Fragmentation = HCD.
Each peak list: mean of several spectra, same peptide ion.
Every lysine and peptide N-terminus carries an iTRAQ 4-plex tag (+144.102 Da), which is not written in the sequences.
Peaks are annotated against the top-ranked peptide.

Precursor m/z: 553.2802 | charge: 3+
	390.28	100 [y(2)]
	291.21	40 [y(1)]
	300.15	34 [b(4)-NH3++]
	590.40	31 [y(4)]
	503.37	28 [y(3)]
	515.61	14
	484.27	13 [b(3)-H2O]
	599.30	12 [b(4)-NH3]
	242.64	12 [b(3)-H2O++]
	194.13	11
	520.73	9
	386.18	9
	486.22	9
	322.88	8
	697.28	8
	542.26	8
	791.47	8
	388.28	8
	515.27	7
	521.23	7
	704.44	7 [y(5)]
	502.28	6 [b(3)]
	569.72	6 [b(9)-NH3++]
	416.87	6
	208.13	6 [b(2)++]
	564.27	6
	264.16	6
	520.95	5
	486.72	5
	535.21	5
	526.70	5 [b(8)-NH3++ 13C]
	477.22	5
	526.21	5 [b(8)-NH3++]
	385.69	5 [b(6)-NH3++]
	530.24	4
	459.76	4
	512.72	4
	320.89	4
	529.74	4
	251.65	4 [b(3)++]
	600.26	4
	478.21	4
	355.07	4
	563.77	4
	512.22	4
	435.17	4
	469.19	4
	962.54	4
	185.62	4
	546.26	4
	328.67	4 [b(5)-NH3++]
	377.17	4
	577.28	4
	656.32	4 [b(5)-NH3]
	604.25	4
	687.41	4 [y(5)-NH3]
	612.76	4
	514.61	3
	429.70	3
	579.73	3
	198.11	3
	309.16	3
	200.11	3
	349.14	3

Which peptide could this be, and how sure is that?
RNSNGNS[+79.9663]NSIVK (confidence 0.85); RNS[+79.9663]NGNSNSIVK (confidence 0.15)
The fragments leave the site open.

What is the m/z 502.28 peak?
m/z 502.28: b(3), the first 3 residues (RNS), charge 1+.

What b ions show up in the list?
b2 and b3.